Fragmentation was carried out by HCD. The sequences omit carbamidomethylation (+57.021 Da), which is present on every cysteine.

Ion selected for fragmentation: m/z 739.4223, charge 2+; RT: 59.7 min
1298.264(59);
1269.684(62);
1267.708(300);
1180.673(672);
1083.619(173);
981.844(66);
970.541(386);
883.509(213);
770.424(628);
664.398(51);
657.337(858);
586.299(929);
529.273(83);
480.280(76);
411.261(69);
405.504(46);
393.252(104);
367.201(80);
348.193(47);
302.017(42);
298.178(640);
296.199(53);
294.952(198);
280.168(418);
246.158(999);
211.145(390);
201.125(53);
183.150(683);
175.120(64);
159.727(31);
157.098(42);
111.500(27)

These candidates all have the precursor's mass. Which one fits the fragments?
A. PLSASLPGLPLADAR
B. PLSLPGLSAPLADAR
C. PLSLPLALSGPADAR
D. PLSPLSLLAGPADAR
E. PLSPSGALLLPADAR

Answer: D

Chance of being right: 99%
Fragment annotation: {"246.158": "y2", "586.299": "y6", "657.337": "y7", "183.150": "a2", "1180.673": "y12", "298.178": "b3", "770.424": "y8", "280.168": "b3-H2O", "211.145": "b2", "970.541": "y10", "1267.708": "y13", "883.509": "y9", "1083.619": "y11", "529.273": "y5", "411.261": "int LSPL", "175.120": "y1", "201.125": "int LS"}